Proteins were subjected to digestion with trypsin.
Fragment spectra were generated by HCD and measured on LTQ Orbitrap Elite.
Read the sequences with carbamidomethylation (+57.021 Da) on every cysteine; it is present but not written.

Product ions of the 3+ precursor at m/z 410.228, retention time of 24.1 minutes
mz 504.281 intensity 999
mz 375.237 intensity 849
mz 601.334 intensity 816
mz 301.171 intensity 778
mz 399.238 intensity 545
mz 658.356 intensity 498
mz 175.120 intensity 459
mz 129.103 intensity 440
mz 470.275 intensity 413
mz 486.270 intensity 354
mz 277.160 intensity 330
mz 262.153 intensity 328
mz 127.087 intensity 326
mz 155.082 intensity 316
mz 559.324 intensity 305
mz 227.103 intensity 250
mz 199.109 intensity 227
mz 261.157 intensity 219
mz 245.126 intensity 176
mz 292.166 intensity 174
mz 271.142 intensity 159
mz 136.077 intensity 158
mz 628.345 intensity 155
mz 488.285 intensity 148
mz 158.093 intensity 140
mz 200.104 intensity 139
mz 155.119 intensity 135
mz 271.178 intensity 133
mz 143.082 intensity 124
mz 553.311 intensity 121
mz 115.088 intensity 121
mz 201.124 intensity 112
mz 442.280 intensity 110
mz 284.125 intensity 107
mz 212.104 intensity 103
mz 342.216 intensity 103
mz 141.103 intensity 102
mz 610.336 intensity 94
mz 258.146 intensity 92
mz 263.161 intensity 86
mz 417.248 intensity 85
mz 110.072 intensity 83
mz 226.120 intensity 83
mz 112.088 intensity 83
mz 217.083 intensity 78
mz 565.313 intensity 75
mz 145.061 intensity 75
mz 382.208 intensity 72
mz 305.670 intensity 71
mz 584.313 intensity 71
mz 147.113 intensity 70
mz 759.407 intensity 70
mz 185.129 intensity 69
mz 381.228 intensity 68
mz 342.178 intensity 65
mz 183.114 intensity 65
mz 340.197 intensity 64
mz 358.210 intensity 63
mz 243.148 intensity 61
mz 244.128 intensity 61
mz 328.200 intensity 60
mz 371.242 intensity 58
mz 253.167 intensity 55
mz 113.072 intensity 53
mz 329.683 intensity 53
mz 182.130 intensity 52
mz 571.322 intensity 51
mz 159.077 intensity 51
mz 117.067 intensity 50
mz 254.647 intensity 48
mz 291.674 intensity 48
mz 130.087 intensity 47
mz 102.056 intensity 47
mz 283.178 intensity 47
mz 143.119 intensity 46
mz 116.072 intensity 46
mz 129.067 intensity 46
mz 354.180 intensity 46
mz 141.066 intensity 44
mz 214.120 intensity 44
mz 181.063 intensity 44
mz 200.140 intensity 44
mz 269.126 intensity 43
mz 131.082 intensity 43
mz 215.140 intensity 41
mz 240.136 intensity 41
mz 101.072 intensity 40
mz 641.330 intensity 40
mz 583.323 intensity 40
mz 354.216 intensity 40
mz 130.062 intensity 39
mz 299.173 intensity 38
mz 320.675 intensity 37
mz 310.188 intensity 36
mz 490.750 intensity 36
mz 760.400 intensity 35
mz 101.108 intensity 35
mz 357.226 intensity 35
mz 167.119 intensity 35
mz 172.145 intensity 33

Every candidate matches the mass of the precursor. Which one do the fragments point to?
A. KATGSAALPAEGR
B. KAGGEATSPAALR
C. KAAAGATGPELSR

KAAAGATGPELSR, choice C. Series b and y, matched ions: 3 for A, 3 for B and 16 for C.

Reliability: 99%
Fragment ions:
* 504.281 = y_4+
* 375.237 = y_3+
* 601.334 = y_5+
* 301.171 = y_5++
* 399.238 = b_5+
* 658.356 = y_6+
* 175.120 = y_1+
* 470.275 = b_6+
* 486.270 = y_4-H2O+
* 277.160 = b_7-H2O++
* 262.153 = y_2+
* 127.087 = b_3-H2O++
* 155.082 = GP internal
* 227.103 = PE internal
* 199.109 = PE-CO internal
* 245.126 = y_2-NH3+
* 292.166 = y_5-H2O++
* 271.142 = AAAG internal
* 628.345 = b_8+
* 158.093 = y_1-NH3+
* 200.104 = AAG internal
* 271.178 = b_3+
* 143.082 = AA internal
* 553.311 = b_7-H2O+
* 115.088 = AA-CO internal
* 201.124 = LS internal
* 442.280 = a_6+
* 284.125 = GPE internal
* 342.216 = b_4+
* 610.336 = b_8-H2O+
* 112.088 = imm. R-NH3
* 382.208 = b_5-NH3+
* 305.670 = b_8-H2O++
* 584.313 = y_5-NH3+
* 759.407 = y_7+
* 381.228 = b_5-H2O+
* 183.114 = b_2-NH3+
* 358.210 = y_3-NH3+
* 244.128 = y_4-NH3++
* 371.242 = a_5+
* 253.167 = b_3-H2O+
* 329.683 = y_6++
* 182.130 = b_2-H2O+
* 571.322 = b_7+
* 159.077 = TG internal
* 102.056 = imm. E
* 129.067 = AG internal
* 141.066 = TG-H2O internal
* 214.120 = AAA internal
* 200.140 = b_2+
* 131.082 = TG-CO internal
* 101.072 = AG-CO internal
* 641.330 = y_6-NH3+
* 583.323 = y_5-H2O+
* 320.675 = y_6-H2O++
* 101.108 = a_1+
* 357.226 = y_3-H2O+
* 172.145 = a_2+